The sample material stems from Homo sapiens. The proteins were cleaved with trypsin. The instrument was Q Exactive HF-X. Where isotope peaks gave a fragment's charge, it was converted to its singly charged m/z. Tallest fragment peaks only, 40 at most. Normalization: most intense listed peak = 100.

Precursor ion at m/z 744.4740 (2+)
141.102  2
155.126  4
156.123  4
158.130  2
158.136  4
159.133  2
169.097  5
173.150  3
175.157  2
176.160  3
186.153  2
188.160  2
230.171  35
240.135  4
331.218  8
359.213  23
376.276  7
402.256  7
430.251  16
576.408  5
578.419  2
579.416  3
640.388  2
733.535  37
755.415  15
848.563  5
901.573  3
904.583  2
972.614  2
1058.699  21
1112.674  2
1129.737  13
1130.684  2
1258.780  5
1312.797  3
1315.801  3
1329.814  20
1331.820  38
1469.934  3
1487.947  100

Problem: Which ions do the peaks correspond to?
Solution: {"y1": 376.28, "y2": 733.54, "y3": 848.56, "y5": 1058.70, "y6": 1129.74, "b1": 359.21, "b2": 430.25, "b4": 640.39, "b5": 755.42, "b6": 1112.67, "a1": 331.22, "a2": 402.26, "precursor": 1487.95, "intact tag": 230.17}

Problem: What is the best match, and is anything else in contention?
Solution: [+229.1629]-EAPIDK[+229.1629]K[+229.1629]
Posterior probability: 0.99

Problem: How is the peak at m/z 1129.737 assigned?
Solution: m/z 1129.737 is assigned as y6, that is, the last 6 residues (APIDKK), charge 1+.